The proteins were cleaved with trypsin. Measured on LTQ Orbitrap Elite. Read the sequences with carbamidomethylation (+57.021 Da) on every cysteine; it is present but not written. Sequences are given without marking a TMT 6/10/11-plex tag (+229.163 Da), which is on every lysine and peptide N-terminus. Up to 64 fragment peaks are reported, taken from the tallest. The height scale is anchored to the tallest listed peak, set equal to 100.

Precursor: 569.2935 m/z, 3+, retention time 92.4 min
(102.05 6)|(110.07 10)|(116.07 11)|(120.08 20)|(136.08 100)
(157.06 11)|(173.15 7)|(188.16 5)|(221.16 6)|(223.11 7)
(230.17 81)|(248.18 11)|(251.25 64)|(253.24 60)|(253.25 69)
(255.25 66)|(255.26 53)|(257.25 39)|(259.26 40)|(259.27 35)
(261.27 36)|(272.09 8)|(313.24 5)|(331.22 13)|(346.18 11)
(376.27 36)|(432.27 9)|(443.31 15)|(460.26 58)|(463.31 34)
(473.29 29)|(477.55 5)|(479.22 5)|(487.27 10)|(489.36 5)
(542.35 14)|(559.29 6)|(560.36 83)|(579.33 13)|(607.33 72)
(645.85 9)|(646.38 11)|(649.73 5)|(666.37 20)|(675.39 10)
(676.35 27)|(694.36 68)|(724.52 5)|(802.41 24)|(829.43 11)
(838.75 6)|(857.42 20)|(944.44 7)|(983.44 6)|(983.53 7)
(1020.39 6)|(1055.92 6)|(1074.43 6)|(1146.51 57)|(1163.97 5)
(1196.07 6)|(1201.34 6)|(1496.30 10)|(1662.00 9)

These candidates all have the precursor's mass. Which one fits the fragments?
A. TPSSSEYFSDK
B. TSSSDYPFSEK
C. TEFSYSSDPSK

C, TEFSYSSDPSK.

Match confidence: high, 99%
Peak assignments:
136.08 → imm(Y)
560.36 → y3
230.17 → whole tag
607.33 → b3
694.36 → b4
460.26 → b2
1146.51 → b8
376.27 → y1
463.31 → y2
676.35 → b4-H2O
666.37 → a4
857.42 → b5
120.08 → imm(F)
542.35 → y3-H2O
579.33 → a3
331.22 → b1
829.43 → a5
675.39 → y4
432.27 → a2
102.05 → imm(E)